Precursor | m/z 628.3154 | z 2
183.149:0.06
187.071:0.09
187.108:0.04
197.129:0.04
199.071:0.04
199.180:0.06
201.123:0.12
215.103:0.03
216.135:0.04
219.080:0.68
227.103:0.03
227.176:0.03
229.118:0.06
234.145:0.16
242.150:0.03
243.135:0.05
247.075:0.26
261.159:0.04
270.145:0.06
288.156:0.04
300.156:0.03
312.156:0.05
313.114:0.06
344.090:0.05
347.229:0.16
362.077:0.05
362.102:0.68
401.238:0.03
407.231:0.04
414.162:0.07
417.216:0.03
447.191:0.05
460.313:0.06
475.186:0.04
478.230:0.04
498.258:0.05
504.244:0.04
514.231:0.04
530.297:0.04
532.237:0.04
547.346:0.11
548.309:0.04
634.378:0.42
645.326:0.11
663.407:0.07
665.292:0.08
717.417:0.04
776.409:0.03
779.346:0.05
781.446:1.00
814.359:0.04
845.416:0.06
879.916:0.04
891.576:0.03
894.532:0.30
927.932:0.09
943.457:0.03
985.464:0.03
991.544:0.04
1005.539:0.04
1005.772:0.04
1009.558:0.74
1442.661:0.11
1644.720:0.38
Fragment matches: 199.180 [internal-II-CO] | 201.123 [internal-SI] | 216.135 [y2-H2O] | 219.080 [a2] | 227.176 [internal-II] | 229.118 [internal-DL] | 234.145 [y2] | 247.075 [b2] | 261.159 [internal-LF] | 270.145 [internal-SSI-H2O] | 288.156 [internal-SSI] | 344.090 [b3-H2O] | 347.229 [y3] | 362.102 [b3] | 401.238 [internal-SSII] | 447.191 [a4] | 460.313 [y4] | 475.186 [b4] | 547.346 [y5] | 634.378 [y6] | 781.446 [y7] | 894.532 [y8] | 991.544 [y9-H2O] | 1009.558 [y9]
Call: DMDLFSSIISK [firm, 99%]
Modified residues: none | Molecular formula: C55H90N12O19S | Theoretical neutral mass: 1254.6166 Da | Precursor mass error: -0.3 ppm | Intensity explained: 70% | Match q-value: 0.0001 | Taxon: Saccharomyces cerevisiae | Precursor neutral mass: 1254.616 Da | Residues whose order the peaks leave open: D1-M2, S10-K11

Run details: Sample origin: Saccharomyces cerevisiae. Conditions of this sample: material: affinity pull-down eluate. Enzymatic digestion was performed using trypsin. MS/MS acquired on Orbitrap Fusion Lumos. Fragment peaks have been charge-reduced to 1+ wherever their charge could be determined.